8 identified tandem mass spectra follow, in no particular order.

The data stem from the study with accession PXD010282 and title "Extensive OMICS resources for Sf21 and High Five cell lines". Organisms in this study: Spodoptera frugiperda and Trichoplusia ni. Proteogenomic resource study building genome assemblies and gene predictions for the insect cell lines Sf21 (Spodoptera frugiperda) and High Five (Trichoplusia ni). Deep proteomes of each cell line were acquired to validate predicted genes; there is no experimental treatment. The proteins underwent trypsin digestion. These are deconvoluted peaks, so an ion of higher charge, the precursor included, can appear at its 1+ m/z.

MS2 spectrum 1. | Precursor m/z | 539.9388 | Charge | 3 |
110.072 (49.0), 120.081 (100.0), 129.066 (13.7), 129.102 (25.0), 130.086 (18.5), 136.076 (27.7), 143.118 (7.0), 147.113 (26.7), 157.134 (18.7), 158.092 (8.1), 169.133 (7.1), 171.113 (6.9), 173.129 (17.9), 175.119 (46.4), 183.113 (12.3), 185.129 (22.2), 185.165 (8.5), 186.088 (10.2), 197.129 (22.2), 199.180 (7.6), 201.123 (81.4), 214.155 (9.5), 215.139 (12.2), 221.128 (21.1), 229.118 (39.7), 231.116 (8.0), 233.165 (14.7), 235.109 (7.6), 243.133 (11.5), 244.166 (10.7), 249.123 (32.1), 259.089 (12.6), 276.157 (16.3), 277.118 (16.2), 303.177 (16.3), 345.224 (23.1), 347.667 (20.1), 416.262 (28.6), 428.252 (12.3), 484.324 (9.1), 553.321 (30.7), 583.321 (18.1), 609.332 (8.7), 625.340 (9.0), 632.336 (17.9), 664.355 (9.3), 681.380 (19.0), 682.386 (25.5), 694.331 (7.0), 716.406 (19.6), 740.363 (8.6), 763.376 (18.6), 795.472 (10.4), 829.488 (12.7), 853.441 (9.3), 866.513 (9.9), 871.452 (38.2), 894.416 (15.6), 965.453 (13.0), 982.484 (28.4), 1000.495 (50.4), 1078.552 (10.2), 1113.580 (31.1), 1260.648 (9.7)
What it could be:
1. VEEFLEW[Trp->Kynurenin]QHAGLR (fairly confident)
Modifications: oxidation to kynurenine on W7 | Calculated mass: 1616.7947 Da | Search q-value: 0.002
Peak annotations: 175.12 -> y1 +R; 345.22 -> y3 +GL; 416.26 -> y4 +A; 553.32 -> y5 +H; 681.38 -> y6 +Q; 871.45 -> y7 +W[Trp->Kynurenin]; 1000.50 -> y8 +E; 1113.58 -> y9 +L; 1260.65 -> y10 +F; 229.12 -> b2 +VE; 158.09 -> y1-NH3; 664.36 -> y6-NH3; 982.48 -> y8-H2O; 201.12 -> a2; 129.07 -> internal AG; 143.12 -> internal GL-CO; 171.11 -> internal GL; 215.14 -> internal LE-CO; 243.13 -> internal LE; 249.12 -> internal EF-CO; 277.12 -> internal EF; 110.07 -> imm H; 120.08 -> imm F

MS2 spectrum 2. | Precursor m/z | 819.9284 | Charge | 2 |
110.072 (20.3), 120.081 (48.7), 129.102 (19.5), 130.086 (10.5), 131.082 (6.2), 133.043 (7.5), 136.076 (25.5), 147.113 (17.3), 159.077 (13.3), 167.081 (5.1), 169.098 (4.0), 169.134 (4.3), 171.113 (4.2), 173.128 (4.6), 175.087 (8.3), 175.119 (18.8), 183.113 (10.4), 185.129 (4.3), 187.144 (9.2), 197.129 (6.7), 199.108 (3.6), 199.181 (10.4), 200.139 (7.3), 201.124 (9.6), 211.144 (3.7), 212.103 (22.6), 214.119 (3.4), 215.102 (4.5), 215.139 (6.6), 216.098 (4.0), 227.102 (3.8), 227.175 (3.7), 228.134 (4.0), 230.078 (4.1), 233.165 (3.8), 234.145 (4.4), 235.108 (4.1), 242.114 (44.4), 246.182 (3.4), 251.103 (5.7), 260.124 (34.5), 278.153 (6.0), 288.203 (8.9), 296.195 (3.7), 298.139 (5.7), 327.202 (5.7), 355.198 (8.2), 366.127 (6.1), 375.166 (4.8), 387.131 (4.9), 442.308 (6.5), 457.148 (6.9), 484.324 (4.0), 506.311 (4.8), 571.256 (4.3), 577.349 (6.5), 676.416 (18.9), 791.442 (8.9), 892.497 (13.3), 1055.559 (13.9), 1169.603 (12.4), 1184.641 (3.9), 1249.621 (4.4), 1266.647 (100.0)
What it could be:
1. SATLPNYTDVAAFLR (confident)
Modifications: none | Calculated mass: 1637.8413 Da | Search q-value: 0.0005 | Peptide ends: one end was not made by the enzyme
Peak annotations: 175.12 -> y1 +R; 288.20 -> y2 +L; 506.31 -> y4 +AF; 577.35 -> y5 +A; 676.42 -> y6 +V; 791.44 -> y7 +D; 892.50 -> y8 +T; 1055.56 -> y9 +Y; 1169.60 -> y10 +N; 1266.65 -> y11 +P; 159.08 -> b2 +SA; 260.12 -> b3 +T; 1249.62 -> y11-NH3; 242.11 -> b3-H2O; 355.20 -> b4-H2O; 131.08 -> a2; 171.11 -> internal VA; 187.14 -> internal TL-CO; 197.13 -> internal TL-H2O; 211.14 -> internal LP; 212.10 -> internal PN; 215.10 -> internal DV; 215.14 -> internal TL; 375.17 -> internal PNY; 120.08 -> imm F; 136.08 -> imm Y

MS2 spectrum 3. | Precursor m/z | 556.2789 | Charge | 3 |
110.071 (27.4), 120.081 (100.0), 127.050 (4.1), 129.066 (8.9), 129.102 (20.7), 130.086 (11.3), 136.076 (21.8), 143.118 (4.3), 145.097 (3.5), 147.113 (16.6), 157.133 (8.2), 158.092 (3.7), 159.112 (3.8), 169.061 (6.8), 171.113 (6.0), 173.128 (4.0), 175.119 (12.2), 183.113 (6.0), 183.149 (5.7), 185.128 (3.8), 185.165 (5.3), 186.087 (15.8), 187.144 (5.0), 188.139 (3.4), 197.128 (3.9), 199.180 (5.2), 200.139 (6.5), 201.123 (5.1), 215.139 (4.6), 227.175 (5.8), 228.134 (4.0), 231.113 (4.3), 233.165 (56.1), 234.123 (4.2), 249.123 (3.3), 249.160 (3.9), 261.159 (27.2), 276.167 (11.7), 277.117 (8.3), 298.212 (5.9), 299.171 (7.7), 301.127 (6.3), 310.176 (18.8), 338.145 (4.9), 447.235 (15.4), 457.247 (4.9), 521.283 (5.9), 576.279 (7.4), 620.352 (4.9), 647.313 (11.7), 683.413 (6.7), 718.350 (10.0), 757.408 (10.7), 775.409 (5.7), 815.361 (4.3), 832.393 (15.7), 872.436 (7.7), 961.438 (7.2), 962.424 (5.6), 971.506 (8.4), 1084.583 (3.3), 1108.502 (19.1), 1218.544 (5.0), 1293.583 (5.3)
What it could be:
1. IFLGQFENAAEHYK (confident)
Modifications: none | Calculated mass: 1665.8151 Da | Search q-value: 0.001 | Peptide ends: one end was not made by the enzyme
Peak annotations: 147.11 -> y1 +K; 310.18 -> y2 +Y; 447.24 -> y3 +H; 576.28 -> y4 +E; 647.31 -> y5 +A; 718.35 -> y6 +A; 832.39 -> y7 +N; 961.44 -> y8 +E; 1108.50 -> y9 +F; 1293.58 -> y11 +GQ; 261.16 -> b2 +IF; 129.10 -> y1-H2O; 130.09 -> y1-NH3; 815.36 -> y7-NH3; 1218.54 -> y10-H2O; 233.17 -> a2; 143.12 -> internal LG-CO; 158.09 -> internal GQ-CO; 171.11 -> internal LG; 186.09 -> internal GQ; 249.12 -> internal FE-CO; 277.12 -> internal FE; 299.17 -> internal LGQ; 301.13 -> internal HY; 338.15 -> internal AEH; 110.07 -> imm H; 120.08 -> imm F; 136.08 -> imm Y

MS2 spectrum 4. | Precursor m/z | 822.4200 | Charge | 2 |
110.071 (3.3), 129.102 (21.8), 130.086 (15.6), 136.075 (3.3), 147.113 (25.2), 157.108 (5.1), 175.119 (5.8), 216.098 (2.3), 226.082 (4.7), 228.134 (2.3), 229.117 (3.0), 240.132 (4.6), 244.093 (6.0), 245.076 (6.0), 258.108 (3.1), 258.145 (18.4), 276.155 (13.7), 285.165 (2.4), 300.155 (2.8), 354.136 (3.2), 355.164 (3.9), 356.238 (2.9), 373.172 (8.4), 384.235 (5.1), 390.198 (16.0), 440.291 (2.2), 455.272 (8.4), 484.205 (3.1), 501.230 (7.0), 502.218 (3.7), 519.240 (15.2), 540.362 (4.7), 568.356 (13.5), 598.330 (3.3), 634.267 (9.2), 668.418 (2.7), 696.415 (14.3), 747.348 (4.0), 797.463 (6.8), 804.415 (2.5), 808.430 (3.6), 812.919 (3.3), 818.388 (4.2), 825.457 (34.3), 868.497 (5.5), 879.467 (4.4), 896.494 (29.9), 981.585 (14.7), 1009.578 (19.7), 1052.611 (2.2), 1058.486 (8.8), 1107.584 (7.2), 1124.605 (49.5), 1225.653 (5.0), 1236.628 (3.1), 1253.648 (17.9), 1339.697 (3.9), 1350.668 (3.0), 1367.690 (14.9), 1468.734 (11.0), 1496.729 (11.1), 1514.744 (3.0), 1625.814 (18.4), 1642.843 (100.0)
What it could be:
1. RQVALQEALDENEK at M+1 (fairly confident)
Modifications: none | Calculated mass: 1641.8322 Da | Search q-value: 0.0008
Peak annotations: 147.11 -> y1 +K; 276.16 -> y2 +E; 390.20 -> y3 +N; 519.24 -> y4 +E; 634.27 -> y5 +D; 747.35 -> y6 +L; 818.39 -> y7 +A; 285.17 -> b2 +RQ; 384.24 -> b3 +V; 455.27 -> b4 +A; 568.36 -> b5 +L; 696.42 -> b6 +Q; 825.46 -> b7 +E; 896.49 -> b8 +A; 1009.58 -> b9 +L; 1124.61 -> b10 +D; 1253.65 -> b11 +E; 1367.69 -> b12 +N; 1496.73 -> b13 +E; 129.10 -> y1-H2O; 130.09 -> y1-NH3; 258.15 -> y2-H2O; 373.17 -> y3-NH3; 501.23 -> y4-H2O; 502.22 -> y4-NH3; 1468.73 -> y13-H2O; 808.43 -> b7-NH3; 879.47 -> b8-NH3; 1107.58 -> b10-NH3; 1236.63 -> b11-NH3; 1350.67 -> b12-NH3; 356.24 -> a3; 540.36 -> a5; 668.42 -> a6; 797.46 -> a7; 868.50 -> a8; 981.59 -> a9; 1225.65 -> a11; 1339.70 -> a12; 812.92 -> parent-H2O++; 1642.84 -> parent; 216.10 -> internal EN-CO; 226.08 -> internal EN-H2O; 228.13 -> internal QV; 229.12 -> internal LD; 244.09 -> internal EN; 245.08 -> internal DE; 258.11 -> internal QE; 300.16 -> internal ALD

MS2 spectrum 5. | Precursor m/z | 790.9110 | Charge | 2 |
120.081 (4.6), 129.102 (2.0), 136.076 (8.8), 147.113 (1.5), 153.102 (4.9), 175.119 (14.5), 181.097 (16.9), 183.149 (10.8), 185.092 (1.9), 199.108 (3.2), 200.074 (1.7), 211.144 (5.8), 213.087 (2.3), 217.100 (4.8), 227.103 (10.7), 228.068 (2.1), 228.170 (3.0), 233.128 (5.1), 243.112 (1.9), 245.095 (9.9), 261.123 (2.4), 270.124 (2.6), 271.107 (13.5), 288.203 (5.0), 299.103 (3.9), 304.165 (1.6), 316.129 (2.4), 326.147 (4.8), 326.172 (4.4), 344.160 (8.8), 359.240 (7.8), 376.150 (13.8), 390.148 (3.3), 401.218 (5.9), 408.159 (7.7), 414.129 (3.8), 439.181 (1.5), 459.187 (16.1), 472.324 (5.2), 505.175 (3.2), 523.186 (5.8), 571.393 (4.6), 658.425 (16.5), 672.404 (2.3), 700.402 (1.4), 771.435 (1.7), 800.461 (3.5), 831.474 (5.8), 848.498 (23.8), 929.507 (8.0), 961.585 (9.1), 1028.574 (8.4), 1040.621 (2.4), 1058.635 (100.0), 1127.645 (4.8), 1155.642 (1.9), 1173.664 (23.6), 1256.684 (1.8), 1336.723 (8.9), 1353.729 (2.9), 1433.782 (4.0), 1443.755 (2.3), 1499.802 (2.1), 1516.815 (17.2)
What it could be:
1. M[Oxidation]PYDPLW[Trp->Kynurenin]SVIAIR (fairly confident)
Modifications: oxidation on M1 and oxidation to kynurenine on W7 | Calculated mass: 1579.8069 Da | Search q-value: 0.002
Peak annotations: 175.12 -> y1 +R; 288.20 -> y2 +I; 359.24 -> y3 +A; 472.32 -> y4 +I; 571.39 -> y5 +V; 658.43 -> y6 +S; 848.50 -> y7 +W[Trp->Kynurenin]; 961.59 -> y8 +L; 1058.64 -> y9 +P; 1173.66 -> y10 +D; 1336.72 -> y11 +Y; 1433.78 -> y12 +P; 245.10 -> b2 +M[Oxidation]P; 408.16 -> b3 +Y; 523.19 -> b4 +D; 831.47 -> y7-NH3; 1040.62 -> y9-H2O; 1155.64 -> y10-H2O; 181.10 -> b2-CH4SO; 344.16 -> b3-CH4SO; 390.15 -> b3-H2O; 459.19 -> b4-CH4SO; 505.18 -> b4-H2O; 217.10 -> a2; 183.15 -> internal PL-CO; 185.09 -> internal DP-CO; 211.14 -> internal PL; 213.09 -> internal DP; 233.13 -> internal PY-CO; 261.12 -> internal PY; 304.17 -> internal LW[Trp->Kynurenin]; 326.17 -> internal DPL; 376.15 -> internal PYD; 401.22 -> internal PLW[Trp->Kynurenin]; 700.40 -> internal PLW[Trp->Kynurenin]SVI; 136.08 -> imm Y

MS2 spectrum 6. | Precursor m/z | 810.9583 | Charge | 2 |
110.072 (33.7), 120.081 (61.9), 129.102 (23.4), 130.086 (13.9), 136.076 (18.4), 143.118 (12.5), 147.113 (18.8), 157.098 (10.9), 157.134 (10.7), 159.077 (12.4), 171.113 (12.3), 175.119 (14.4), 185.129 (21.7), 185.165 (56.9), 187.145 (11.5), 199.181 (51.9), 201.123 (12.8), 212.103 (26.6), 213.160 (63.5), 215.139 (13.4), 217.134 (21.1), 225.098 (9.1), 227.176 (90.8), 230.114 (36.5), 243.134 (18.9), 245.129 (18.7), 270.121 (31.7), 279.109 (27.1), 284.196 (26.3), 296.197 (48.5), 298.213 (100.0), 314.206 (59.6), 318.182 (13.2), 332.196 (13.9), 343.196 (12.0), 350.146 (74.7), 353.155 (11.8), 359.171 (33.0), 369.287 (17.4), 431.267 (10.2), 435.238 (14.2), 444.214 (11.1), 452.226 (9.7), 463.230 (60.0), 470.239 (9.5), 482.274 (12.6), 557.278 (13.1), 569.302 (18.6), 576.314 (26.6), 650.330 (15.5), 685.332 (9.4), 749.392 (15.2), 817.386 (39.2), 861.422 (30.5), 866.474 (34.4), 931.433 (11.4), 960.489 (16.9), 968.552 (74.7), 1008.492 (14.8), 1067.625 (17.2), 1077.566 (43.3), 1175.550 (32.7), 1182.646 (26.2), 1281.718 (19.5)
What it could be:
1. ILAVFPNPSISHQVV (fairly confident)
Modifications: none | Calculated mass: 1619.9035 Da | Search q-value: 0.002 | Peptide ends: one end was not made by the enzyme
Peak annotations: 482.27 -> y4; 569.30 -> y5 +S; 866.47 -> y8 +PSI; 1077.57 -> y10 +PN; 227.18 -> b2 +IL; 298.21 -> b3 +A; 199.18 -> a2; 284.20 -> internal LAV; 318.18 -> internal AVF; 353.16 -> internal SHQ; 359.17 -> internal FPN; 431.27 -> internal LAVF; 452.23 -> internal SHQV; 650.33 -> internal PSISHQ; 110.07 -> imm H; 120.08 -> imm F

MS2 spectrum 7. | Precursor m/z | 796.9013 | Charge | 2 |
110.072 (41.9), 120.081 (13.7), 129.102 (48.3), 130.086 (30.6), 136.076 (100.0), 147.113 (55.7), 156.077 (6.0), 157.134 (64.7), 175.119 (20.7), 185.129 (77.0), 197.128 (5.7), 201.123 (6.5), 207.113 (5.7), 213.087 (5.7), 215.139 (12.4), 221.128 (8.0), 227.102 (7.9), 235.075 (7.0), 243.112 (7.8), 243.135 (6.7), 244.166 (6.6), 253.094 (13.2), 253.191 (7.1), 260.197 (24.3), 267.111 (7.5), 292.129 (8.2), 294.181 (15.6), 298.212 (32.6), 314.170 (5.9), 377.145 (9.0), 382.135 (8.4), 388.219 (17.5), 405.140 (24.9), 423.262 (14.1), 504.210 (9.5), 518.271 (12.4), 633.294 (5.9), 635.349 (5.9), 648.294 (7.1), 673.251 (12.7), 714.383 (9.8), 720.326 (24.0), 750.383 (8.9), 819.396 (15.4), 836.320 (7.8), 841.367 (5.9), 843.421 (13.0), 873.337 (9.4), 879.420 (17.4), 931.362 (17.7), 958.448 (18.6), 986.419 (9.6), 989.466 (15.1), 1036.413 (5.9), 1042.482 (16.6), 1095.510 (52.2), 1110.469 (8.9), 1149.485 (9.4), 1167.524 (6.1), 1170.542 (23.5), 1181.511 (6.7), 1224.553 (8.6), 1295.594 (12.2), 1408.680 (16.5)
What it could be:
1. ALLAEHDEYQYLK (confident)
Modifications: none | Calculated mass: 1591.7882 Da | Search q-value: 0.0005 | Peptide ends: one end was not made by the enzyme
Peak annotations: 147.11 -> y1 +K; 260.20 -> y2 +L; 423.26 -> y3 +Y; 714.38 -> y5 +YQ; 843.42 -> y6 +E; 958.45 -> y7 +D; 1095.51 -> y8 +H; 1224.55 -> y9 +E; 1295.59 -> y10 +A; 648.29 -> y10++; 1408.68 -> y11 +L; 185.13 -> b2 +AL; 298.21 -> b3 +L; 635.35 -> b6 +AEH; 750.38 -> b7 +D; 879.42 -> b8 +E; 1042.48 -> b9 +Y; 1170.54 -> b10 +Q; 129.10 -> y1-H2O; 130.09 -> y1-NH3; 157.13 -> a2; 253.09 -> internal HD; 267.11 -> internal EH; 292.13 -> internal YQ; 314.17 -> internal LAE; 382.14 -> internal EHD; 110.07 -> imm H; 136.08 -> imm Y

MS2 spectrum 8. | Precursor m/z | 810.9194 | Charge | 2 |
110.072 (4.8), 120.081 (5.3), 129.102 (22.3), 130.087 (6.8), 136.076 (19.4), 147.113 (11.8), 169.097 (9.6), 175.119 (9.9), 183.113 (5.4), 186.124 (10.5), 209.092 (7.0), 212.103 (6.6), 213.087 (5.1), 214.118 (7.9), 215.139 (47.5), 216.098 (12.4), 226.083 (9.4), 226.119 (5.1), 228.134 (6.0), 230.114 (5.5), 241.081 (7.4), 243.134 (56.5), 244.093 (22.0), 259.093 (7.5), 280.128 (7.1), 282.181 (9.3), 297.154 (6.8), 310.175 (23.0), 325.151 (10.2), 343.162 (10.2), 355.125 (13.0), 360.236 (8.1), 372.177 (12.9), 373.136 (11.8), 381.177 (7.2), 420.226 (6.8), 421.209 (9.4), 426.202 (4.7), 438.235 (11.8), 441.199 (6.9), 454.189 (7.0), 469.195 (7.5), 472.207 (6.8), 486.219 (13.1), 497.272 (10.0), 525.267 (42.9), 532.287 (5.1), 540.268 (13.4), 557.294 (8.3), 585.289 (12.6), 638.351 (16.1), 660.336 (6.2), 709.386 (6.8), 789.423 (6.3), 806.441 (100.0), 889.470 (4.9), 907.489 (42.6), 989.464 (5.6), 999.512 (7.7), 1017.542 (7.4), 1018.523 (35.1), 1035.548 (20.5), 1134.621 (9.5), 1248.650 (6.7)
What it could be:
1. LEENVQTPALSQYK at M+1 (confident)
Modifications: none | Calculated mass: 1618.8203 Da | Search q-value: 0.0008
Peak annotations: 147.11 -> y1 +K; 310.18 -> y2 +Y; 438.24 -> y3 +Q; 525.27 -> y4 +S; 638.35 -> y5 +L; 709.39 -> y6 +A; 806.44 -> y7 +P; 907.49 -> y8 +T; 1035.55 -> y9 +Q; 1134.62 -> y10 +V; 1248.65 -> y11 +N; 243.13 -> b2 +LE; 372.18 -> b3 +E; 486.22 -> b4 +N; 585.29 -> b5 +V; 129.10 -> y1-H2O; 130.09 -> y1-NH3; 420.23 -> y3-H2O; 421.21 -> y3-NH3; 1017.54 -> y9-H2O; 1018.52 -> y9-NH3; 469.20 -> b4-NH3; 215.14 -> a2; 557.29 -> a5; 169.10 -> internal PA; 186.12 -> internal NV-CO; 212.10 -> internal QT-H2O; 214.12 -> internal NV; 216.10 -> internal SQ; 226.08 -> internal EN-H2O; 228.13 -> internal VQ; 230.11 -> internal QT; 241.08 -> internal EE-H2O; 244.09 -> internal EN; 259.09 -> internal EE; 282.18 -> internal PAL; 325.15 -> internal ENV-H2O; 343.16 -> internal ENV; 355.13 -> internal EEN-H2O; 373.14 -> internal EEN; 472.21 -> internal EENV; 497.27 -> internal PALSQ; 660.34 -> internal PALSQY; 136.08 -> imm Y